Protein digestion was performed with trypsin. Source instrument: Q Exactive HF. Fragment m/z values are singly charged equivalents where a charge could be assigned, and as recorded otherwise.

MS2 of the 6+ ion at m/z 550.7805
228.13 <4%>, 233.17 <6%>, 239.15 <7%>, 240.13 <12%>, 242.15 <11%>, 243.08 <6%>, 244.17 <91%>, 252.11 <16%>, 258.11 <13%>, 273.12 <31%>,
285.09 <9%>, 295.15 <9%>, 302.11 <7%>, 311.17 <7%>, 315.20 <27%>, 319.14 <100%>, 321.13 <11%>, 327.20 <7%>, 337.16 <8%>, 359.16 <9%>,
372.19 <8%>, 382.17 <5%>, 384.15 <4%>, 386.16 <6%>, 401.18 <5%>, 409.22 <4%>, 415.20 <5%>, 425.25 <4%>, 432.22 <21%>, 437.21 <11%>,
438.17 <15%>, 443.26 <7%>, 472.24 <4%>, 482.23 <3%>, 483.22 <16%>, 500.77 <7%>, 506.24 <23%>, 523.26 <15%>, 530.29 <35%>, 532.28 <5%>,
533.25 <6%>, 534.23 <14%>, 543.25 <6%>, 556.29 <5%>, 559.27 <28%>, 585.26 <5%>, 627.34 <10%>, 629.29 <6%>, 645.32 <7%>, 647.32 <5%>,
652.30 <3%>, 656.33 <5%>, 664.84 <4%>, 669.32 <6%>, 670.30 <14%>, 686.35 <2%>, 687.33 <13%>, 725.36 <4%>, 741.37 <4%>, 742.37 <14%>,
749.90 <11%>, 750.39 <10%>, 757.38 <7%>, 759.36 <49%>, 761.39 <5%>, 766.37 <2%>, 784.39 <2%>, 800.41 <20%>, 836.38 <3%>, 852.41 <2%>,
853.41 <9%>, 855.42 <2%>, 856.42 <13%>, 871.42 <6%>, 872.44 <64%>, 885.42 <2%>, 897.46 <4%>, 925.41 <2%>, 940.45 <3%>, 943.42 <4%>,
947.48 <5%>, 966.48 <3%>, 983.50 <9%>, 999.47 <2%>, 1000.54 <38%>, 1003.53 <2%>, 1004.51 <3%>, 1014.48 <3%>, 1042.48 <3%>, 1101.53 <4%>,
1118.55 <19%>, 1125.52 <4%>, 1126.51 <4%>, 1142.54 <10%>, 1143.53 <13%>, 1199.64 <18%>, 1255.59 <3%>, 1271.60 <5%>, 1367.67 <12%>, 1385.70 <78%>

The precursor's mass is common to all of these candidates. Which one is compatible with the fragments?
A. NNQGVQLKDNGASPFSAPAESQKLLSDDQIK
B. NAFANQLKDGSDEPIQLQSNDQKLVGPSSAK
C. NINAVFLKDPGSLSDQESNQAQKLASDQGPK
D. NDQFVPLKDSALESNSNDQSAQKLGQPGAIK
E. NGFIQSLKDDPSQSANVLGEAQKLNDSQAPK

Choose E, NGFIQSLKDDPSQSANVLGEAQKLNDSQAPK. The matched b and y ions number 0 for A, 2 for B, 2 for C, 1 for D and 18 for E.

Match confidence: confident, 99%
Peak identities:
319.14	b3
244.17	y2
1385.70	y13
872.44	y8
759.36	y7
1000.54	y9
530.29	y5
273.12	int SAN
315.20	y3
432.22	b4
1118.55	b10
1199.64	y11
258.11	int GEA
749.90	y14++
242.15	int IQ
359.16	int KDD
372.19	int SANV
443.26	y4
645.32	y6
302.11	b3-NH3
327.20	int NVL
500.77	y9++
543.25	b5-NH3
386.16	int GEAQ
401.18	int QSAN
585.26	int PSQSAN
415.20	b4-NH3
647.32	b6
656.33	y12-NH3++
556.29	y10-NH3++
1101.53	b10-NH3
664.84	y12++
472.24	int LKDD
425.25	y4-H2O
228.13	int LN
741.37	y14-NH3++
855.42	y8-NH3
1003.53	b9